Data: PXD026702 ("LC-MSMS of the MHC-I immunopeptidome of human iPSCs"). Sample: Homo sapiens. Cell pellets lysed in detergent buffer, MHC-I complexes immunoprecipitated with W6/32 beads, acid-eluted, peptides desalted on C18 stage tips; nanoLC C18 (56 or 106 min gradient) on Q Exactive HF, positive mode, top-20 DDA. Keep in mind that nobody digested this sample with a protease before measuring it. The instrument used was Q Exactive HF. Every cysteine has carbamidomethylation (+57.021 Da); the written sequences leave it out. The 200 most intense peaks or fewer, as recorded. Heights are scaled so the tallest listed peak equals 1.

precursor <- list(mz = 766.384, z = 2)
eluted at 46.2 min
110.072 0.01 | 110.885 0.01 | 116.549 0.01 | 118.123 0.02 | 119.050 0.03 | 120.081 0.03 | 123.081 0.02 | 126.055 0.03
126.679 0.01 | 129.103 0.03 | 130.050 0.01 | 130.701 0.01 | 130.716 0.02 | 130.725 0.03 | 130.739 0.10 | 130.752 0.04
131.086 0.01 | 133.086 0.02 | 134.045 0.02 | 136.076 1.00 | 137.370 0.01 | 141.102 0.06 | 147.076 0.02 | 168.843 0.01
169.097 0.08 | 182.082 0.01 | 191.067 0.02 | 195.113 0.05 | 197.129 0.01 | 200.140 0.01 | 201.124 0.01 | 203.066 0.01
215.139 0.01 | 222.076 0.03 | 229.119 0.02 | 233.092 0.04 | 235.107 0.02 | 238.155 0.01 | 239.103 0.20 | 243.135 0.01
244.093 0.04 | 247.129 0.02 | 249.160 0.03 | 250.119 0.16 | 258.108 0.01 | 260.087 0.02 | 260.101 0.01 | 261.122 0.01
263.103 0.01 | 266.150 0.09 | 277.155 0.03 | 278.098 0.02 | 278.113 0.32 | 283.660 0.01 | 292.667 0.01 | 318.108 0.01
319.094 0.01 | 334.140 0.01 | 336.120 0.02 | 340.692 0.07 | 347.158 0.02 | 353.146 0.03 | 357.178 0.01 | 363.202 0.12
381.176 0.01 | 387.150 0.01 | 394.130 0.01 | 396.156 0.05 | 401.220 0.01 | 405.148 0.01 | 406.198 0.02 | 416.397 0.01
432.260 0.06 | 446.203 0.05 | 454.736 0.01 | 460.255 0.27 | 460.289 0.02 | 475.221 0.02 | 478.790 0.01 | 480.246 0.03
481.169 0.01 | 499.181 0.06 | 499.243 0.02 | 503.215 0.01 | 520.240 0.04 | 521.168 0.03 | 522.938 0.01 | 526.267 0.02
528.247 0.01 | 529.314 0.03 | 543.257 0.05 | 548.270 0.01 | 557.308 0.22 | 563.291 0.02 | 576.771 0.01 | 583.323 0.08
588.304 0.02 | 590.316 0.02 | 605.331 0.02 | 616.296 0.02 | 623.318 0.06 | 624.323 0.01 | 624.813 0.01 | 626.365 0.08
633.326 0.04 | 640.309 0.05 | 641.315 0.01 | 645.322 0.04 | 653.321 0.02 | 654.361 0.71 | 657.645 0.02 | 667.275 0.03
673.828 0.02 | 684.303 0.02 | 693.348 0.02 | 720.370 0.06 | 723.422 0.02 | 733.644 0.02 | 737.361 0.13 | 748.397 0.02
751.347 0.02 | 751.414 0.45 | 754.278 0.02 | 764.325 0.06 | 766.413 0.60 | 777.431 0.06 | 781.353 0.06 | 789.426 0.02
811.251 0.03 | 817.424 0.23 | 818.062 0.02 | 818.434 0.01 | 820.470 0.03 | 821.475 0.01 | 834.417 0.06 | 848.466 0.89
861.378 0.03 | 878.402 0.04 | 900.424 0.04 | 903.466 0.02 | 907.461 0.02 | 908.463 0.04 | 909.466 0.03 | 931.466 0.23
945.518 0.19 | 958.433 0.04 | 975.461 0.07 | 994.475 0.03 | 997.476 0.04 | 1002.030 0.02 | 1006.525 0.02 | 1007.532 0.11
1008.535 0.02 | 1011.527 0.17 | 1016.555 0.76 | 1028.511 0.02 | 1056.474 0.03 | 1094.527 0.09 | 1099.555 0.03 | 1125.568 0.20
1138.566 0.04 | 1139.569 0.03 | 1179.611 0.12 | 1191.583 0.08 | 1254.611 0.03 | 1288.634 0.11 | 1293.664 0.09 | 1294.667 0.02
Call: APPPPPPPPPAYNYG (95%)
Modifications: none; Backbone bonds with an ion: 12 of 14; Source protein: Heterogeneous nuclear ribonucleoprotein U-like protein 1 (HNRNPUL1, Q9BUJ2); Species: Homo sapiens
Assignments:
- Y immonium, 136.076
- a2+, 141.102
- b2+, 169.097
- internal PP, 195.113
- a3+, 238.155
- y2+, 239.103
- internal YN-CO, 250.119
- b3+, 266.150
- internal YN, 278.113
- y3-NH3+, 336.120
- y3+, 353.146
- b4+, 363.202
- a5+, 432.260
- internal PAYN, 446.203
- b5+, 460.255
- y4-NH3+, 499.181
- internal PPPAY, 526.267
- a6+, 529.314
- internal PPAYN, 543.257
- b6+, 557.308
- internal PPPPPP, 583.323
- internal PPPPAY, 623.318
- internal PPPPAY 13C, 624.323
- a7+, 626.365
- internal PPPAYN, 640.309
- internal PPPAYN 13C, 641.315
- b7+, 654.361
- y6-NH3+, 667.275
- y6+, 684.303
- a8+, 723.422
- b8+, 751.414
- y7-NH3+, 764.325
- y7+, 781.353
- a9+, 820.470
- a9+ 13C, 821.475
- b9+, 848.466
- y8-NH3+, 861.378
- y8+, 878.402
- b10+, 945.518
- y9-NH3+, 958.433
- y9+, 975.461
- b11+, 1016.555
- b12+, 1179.611
- b13+, 1293.664
- b13+ 13C, 1294.667
Probable co-eluting peptide: YASGRTTGIVMDSGD, 2+, precursor 765.35. Ions: y1+ 134.045, y2+ 191.067, b2+ 235.107, y3+ 278.098, b7+ 737.361, b9+ 907.461, b10+ 1006.525